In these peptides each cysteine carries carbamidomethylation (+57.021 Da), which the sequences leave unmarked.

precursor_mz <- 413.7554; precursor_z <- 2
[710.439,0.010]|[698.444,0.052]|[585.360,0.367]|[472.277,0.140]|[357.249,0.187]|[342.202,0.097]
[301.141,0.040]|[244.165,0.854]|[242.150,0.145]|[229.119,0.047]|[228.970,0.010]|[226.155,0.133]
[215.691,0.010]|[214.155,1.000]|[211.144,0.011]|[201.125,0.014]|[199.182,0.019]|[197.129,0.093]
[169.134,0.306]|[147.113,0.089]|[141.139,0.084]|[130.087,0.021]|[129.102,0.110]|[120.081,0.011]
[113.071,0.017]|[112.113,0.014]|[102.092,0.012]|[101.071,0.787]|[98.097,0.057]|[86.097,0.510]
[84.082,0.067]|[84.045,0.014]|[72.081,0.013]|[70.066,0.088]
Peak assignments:
  244.165 y2+
  101.071 imm Q
  86.097 imm L/I
  226.155 y2-H2O+
  129.102 y1-H2O+
  342.202 b3+
  147.113 y1+
  70.066 imm P
  84.082 imm K-NH3
  229.119 b2+
  130.087 y1-NH3+
  201.125 a2+
  84.045 imm E-H2O
  72.081 imm V
Candidates:
* VEILQPK | 0.45
* VELLQPK | 0.45
The sequence fits with Ile and with Leu.

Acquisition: The biological source of the sample is Verticillium dahliae JR2. Sample conditions: strain: JR2; material: mycelium; medium: potato dextrose medium; time: 5 days growth; extract: GFP-Trap pull-down eluate. The digest was prepared with trypsin. Note that the instrument was Q Exactive HF. Where isotope peaks gave a fragment's charge, it was converted to its singly charged m/z.